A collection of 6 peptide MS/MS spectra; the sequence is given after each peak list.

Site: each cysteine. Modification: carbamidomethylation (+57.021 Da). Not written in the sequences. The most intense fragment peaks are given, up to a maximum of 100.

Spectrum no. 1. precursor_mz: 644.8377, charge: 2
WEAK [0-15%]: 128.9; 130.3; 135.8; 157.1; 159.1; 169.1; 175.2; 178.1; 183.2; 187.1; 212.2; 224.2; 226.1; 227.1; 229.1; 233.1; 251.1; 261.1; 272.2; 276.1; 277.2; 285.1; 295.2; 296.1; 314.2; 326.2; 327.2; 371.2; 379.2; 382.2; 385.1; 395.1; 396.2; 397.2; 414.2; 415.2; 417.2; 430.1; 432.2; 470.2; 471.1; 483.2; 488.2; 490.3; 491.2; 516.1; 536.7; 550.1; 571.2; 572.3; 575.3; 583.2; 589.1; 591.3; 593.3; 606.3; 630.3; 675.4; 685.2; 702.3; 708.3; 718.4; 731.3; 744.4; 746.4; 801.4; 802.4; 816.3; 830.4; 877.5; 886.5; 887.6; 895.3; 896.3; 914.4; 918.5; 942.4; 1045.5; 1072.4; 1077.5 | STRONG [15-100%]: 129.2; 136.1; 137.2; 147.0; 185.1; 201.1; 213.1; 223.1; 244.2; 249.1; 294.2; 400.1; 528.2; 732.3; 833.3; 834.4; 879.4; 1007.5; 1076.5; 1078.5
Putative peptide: VITGFGAHFDPK, probability 0.90
Error: -0.3 ppm | Bonds covered: 6 of 11 | Observed mass: 1287.661 Da
Peaks accounted for:
  244.2 y(2)
  185.1 a(2)
  147.0 y(1)
  213.1 b(2)
  1076.5 y(10)
  490.3 a(5)
  1077.5 y(10) iso1
  226.1 y(2)-H2O
  1045.5 b(10)
  918.5 y(8)
  314.2 b(3)
  575.3 b(6)
  371.2 b(4)

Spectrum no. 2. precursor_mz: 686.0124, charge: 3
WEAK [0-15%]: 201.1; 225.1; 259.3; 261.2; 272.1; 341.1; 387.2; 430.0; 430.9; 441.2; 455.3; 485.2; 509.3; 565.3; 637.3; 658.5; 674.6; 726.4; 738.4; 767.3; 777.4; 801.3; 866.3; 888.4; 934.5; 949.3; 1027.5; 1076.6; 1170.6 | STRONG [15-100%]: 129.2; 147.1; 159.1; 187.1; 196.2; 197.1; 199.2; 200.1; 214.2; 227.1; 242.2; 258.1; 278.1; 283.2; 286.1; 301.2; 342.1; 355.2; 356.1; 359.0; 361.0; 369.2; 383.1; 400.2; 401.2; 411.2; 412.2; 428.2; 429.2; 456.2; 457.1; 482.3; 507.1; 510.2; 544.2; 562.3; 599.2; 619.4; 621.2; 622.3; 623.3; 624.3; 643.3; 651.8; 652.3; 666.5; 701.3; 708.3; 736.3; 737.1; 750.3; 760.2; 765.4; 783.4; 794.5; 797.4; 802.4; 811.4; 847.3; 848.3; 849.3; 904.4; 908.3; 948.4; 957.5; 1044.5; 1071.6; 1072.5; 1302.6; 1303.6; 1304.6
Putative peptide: QIWVNIPEKTPEDTEEK, probability 0.99
Error: -0.3 ppm | Bonds covered: 11 of 16 | Observed mass: 2055.015 Da
Peaks accounted for:
  847.3 y(7)
  1302.6 y(11)
  1303.6 y(11) iso1
  159.1 W immonium
  736.3 b(6)-H2O
  214.2 a(2)
  848.3 y(7) iso1
  400.2 a(3)
  651.8 y(11)²⁺
  411.2 b(3)-NH3
  623.3 b(5)-H2O
  621.2 y(5)
  510.2 b(4)-NH3
  765.4 y(13)²⁺
  258.1 y(2)-H2O
  948.4 y(8)
  147.1 y(1)
  242.2 b(2)
  428.2 b(3)
  624.3 b(5)-H2O iso1
  750.3 y(6)
  708.3 y(12)²⁺
  622.3 y(5) iso1
  225.1 b(2)-NH3
  1076.6 y(9)
  509.3 b(4)-H2O
  949.3 y(8) iso1

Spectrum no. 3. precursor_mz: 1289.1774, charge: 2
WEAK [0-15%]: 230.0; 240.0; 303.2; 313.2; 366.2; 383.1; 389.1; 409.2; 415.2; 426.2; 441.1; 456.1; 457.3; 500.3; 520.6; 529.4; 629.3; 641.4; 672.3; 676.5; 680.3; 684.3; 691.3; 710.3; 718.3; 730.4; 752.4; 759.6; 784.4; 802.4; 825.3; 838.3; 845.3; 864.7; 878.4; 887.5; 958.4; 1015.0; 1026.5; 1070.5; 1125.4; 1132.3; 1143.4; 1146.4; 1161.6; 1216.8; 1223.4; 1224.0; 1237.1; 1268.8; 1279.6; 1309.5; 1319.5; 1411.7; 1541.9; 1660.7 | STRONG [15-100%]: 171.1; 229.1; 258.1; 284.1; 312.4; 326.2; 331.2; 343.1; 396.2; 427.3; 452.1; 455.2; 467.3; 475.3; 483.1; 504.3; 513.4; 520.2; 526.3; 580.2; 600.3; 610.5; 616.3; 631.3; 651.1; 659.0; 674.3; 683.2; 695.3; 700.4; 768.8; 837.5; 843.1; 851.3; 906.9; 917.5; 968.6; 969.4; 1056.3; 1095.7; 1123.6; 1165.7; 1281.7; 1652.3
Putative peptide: GVWVASVANIDWPSQPGLPVTQQK, probability 0.90
Error: +0.6 ppm | Bonds covered: 7 of 23 | Observed mass: 2576.340 Da
Peaks accounted for:
  700.4 y(6)
  326.2 b(3)-NH3
  504.3 y(4)
  600.3 b(6)
  258.1 y(2)-NH3
  343.1 b(3)
  1281.7 b(12)-NH3
  513.4 b(5)
  1095.7 y(10)
  752.4 b(8)-H2O
  1279.6 y(12)

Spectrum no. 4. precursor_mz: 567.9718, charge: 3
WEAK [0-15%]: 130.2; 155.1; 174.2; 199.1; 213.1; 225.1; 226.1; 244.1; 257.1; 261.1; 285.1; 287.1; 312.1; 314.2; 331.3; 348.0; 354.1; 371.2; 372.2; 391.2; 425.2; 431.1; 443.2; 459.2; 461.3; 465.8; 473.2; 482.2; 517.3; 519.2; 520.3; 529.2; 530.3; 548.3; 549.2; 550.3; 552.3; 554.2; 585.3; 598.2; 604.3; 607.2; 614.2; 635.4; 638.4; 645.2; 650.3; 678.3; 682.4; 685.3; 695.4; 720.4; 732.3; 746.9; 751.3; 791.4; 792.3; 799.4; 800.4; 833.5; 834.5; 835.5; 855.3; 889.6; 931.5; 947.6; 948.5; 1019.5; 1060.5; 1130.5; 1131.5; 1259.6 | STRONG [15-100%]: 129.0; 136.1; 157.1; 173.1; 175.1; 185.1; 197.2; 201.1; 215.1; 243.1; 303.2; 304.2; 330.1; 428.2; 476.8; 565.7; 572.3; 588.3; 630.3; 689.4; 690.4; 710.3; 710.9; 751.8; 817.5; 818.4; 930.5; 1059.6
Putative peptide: SIEIEAELQTAVDKR, probability 0.99
Error: -0.5 ppm | Bonds covered: 12 of 14 | Observed mass: 1700.894 Da
Peaks accounted for:
  173.1 a(2)
  201.1 b(2)
  689.4 y(6)
  303.2 y(2)
  930.5 y(8)
  330.1 b(3)
  817.5 y(7)
  175.1 y(1)
  565.7 y(10)²⁺
  630.3 y(11)²⁺
  157.1 y(1)-H2O
  1059.6 y(9)
  572.3 b(5)
  818.4 y(7) iso1
  588.3 y(5)
  690.4 y(6) iso1
  1259.6 y(11)
  425.2 b(4)-H2O
  443.2 b(4) or b(8)²⁺
  517.3 y(4)
  1130.5 y(10)
  530.3 y(9)²⁺
  931.5 y(8) iso1
  465.8 y(8)²⁺
  554.2 b(5)-H2O
  751.3 y(13)²⁺
  1131.5 y(10) iso1
  1060.5 y(9) iso1

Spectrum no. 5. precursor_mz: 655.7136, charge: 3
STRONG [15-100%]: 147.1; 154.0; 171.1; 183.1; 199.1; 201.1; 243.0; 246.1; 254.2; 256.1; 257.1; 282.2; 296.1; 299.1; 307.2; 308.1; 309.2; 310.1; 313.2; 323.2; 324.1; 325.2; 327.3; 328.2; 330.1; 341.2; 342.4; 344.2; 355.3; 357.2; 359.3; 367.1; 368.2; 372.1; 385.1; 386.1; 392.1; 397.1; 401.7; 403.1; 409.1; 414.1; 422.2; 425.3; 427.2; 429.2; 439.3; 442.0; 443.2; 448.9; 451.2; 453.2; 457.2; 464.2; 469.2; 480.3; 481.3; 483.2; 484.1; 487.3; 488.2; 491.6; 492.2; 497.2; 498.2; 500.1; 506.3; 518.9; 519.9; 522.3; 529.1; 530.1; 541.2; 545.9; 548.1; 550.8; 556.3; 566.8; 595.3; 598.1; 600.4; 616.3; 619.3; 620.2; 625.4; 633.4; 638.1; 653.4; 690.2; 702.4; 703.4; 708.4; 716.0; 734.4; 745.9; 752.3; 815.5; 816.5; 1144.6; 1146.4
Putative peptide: ESPAIPIIESLLSQGAIVK, probability 0.99
Error: -0.2 ppm | Bonds covered: 11 of 18 | Observed mass: 1964.119 Da
Peaks accounted for:
  702.4 y(7)
  367.1 b(4)-H2O
  815.5 y(8)
  341.2 y(3)-H2O
  498.2 b(5)
  487.3 y(5)
  816.5 y(8) iso1
  296.1 b(3)-H2O
  708.4 b(7)
  595.3 b(6)
  368.2 b(4)-H2O iso1
  246.1 y(2)
  703.4 y(7) iso1
  359.3 y(3)
  1144.6 y(11)
  147.1 y(1)
  385.1 b(4)
  734.4 y(14)²⁺

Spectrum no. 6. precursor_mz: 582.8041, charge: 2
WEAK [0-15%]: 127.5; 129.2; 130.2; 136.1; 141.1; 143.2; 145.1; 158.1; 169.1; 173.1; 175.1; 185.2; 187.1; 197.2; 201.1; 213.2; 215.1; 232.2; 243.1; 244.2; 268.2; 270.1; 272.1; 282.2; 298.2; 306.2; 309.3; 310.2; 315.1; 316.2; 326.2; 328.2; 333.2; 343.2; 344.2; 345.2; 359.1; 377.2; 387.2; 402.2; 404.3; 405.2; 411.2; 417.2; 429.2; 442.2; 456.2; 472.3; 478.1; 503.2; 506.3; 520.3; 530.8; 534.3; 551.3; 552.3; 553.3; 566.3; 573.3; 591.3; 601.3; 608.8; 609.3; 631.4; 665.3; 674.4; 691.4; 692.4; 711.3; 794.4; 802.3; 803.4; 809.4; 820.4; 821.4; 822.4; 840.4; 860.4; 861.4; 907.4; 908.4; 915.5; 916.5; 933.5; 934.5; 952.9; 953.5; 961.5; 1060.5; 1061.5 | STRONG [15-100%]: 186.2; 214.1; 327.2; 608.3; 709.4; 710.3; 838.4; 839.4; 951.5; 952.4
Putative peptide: NVLETGFATGR, probability 0.99
Error: +0.1 ppm | Bonds covered: 9 of 10 | Observed mass: 1163.594 Da
Peaks accounted for:
  951.5 y(9)
  186.2 a(2)
  709.4 y(7)
  838.4 y(8)
  952.4 y(9) iso1
  214.1 b(2)
  608.3 y(6)
  839.4 y(8) iso1
  710.3 y(7) iso1
  327.2 b(3)
  820.4 y(8)-H2O
  551.3 y(5)
  404.3 y(4)
  333.2 y(3)
  175.1 y(1)
  316.2 y(3)-NH3
  692.4 y(7)-NH3
  309.3 b(3)-H2O
  232.2 y(2)
  552.3 y(5) iso1
  691.4 y(7)-H2O
  456.2 b(4)
  387.2 y(4)-NH3
  405.2 y(4) iso1

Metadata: Sampled organism(s): Trichodesmium erythraeum IMS101. The sample: strain: IMS101. The digestion used trypsin. The spectra were recorded on Orbitrap Fusion. Expect fragment mass errors of up to 0.5 m/z.